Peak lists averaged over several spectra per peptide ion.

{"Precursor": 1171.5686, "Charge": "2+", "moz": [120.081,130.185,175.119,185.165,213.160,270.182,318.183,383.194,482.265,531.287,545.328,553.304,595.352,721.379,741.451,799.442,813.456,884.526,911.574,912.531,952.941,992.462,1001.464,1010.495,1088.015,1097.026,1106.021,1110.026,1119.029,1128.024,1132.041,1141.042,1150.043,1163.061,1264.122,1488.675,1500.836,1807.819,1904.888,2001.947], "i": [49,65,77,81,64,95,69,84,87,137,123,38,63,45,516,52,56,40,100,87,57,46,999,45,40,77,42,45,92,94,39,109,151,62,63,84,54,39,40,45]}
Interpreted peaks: 1001.464: y18++; 270.182: b3+; 1488.675: y13+; 185.165: a2+; 175.119: y1+; 213.160: b2+; 1163.061: parent-NH3++; 952.941: y17++; 2001.947: y18+; 1010.495: y9+; 1106.021: y21-H2O++; 1904.888: y17+; 1807.819: y16+
Hits: {"LVGAPPGYVGYEEGGY[+44.9851]LTEAVR": 0.85, "another sequence or form": 0.15}
Intensity explained: 42%
Bond coverage: 8 of 21

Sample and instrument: Species: Escherichia coli. Acquired with HCD fragmentation.